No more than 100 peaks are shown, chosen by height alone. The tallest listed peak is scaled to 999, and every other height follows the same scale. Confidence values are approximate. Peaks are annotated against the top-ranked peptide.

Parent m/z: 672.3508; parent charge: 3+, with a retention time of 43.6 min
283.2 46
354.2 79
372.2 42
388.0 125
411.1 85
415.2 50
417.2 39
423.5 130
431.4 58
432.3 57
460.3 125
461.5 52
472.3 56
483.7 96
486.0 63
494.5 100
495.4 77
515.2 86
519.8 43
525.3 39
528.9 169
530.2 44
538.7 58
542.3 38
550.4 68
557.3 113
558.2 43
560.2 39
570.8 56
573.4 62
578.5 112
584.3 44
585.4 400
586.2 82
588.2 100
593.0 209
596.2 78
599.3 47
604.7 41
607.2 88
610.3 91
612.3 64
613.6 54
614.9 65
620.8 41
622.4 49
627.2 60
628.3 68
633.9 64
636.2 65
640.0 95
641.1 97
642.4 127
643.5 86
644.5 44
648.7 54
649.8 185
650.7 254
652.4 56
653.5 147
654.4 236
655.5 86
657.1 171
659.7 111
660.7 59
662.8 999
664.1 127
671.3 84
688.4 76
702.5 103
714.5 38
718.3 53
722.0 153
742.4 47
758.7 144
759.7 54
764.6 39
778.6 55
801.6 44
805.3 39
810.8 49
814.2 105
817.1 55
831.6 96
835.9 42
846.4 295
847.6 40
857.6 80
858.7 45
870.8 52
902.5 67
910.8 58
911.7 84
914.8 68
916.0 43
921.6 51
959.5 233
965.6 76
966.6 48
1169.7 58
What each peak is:
y4	460.3
y5 +I	573.4
y6 +E	702.5
y7 +E	831.6
y8 +A	902.5
y9 +G	959.5
y11 +PL	1169.7
y11^2	585.4
y13^2 +GA	649.8
b9	846.4
b11^2 +PL	528.9
b12^2 +G	557.3
b13^2 +A	593.0
b15^2 +EE	722.0
b17^2 +IA	814.2
y4 M+1	461.5
b9 M+1	847.6
Assignment: AGTHDVHGAPLGAEEIALTR (high)
Bonds covered: 9 of 19; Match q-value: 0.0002; Protein match: Transketolase (BAE27_14770, A0A1E7YWH2); Taxon: Acidithiobacillus caldus

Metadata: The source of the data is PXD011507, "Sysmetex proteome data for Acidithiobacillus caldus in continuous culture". Species: Acidithiobacillus caldus. The sample: strain: DSM 8584; genome: GCF_000175575.2; setting: axenic continuous culture, 38 °C; medium: Mackintosh basal salt medium with 5 mM potassium tetrathionate, pH 2.0. The sample was digested using trypsin. Mass spectrometer: LTQ Orbitrap Elite. Fragmentation method: CID. Low-resolution MS/MS; allow 0.5 m/z on fragment masses.